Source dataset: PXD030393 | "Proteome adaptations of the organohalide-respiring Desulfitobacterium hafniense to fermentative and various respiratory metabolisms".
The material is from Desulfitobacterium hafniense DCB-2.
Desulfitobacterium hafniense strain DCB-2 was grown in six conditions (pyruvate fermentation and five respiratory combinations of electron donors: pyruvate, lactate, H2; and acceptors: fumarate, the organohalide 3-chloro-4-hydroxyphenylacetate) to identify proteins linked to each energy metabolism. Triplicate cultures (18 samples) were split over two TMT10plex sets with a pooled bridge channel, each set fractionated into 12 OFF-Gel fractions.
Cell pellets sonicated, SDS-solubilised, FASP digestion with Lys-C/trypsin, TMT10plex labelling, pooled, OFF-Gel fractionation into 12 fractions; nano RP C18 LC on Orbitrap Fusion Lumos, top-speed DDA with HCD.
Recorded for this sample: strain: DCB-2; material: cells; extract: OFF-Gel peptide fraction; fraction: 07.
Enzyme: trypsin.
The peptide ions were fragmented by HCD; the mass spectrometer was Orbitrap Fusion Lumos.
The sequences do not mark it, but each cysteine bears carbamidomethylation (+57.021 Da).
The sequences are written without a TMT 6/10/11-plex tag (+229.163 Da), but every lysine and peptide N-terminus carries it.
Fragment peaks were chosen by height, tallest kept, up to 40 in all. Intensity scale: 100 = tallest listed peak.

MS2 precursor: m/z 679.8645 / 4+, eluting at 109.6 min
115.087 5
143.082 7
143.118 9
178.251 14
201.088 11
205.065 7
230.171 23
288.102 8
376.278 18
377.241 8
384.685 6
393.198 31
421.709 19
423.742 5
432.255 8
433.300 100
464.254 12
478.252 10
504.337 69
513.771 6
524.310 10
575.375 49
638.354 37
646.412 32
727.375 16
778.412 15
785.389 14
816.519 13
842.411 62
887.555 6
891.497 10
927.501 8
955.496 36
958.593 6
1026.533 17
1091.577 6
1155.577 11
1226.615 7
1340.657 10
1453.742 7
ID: FFNM(ox)GIAEANLM(ox)GTAAGLAAAGK (0.99)
Elemental formula: C114[13C]8H196N28[15N]2O35S2 | Calculated mass: 2715.4130 Da | Intensity explained: 81% | Protein: Transketolase central region (Dhaf_4744, B8FYY7) | Position in protein: 48-70
Ion assignments:
115.087 5 AA-CO internal
143.082 7 AA internal
143.118 9 n/a
178.251 14 n/a
201.088 11 AE internal
205.065 7 M(ox)G internal
230.171 23 whole tag
288.102 8 n/a
376.278 18 y1
377.241 8 b1
384.685 6 n/a
393.198 31 n/a
421.709 19 n/a
423.742 5 n/a
432.255 8 n/a
433.300 100 y2
464.254 12 n/a
478.252 10 n/a
504.337 69 y3
513.771 6 n/a
524.310 10 b2
575.375 49 y4
638.354 37 b3
646.412 32 y5
727.375 16 n/a
778.412 15 b5-CH4SO
785.389 14 b4
816.519 13 y7
842.411 62 b5
887.555 6 y8
891.497 10 b6-CH4SO
927.501 8 a6
955.496 36 b6
958.593 6 y9
1026.533 17 b7
1091.577 6 b8-CH4SO
1155.577 11 b8
1226.615 7 b9
1340.657 10 b10
1453.742 7 b11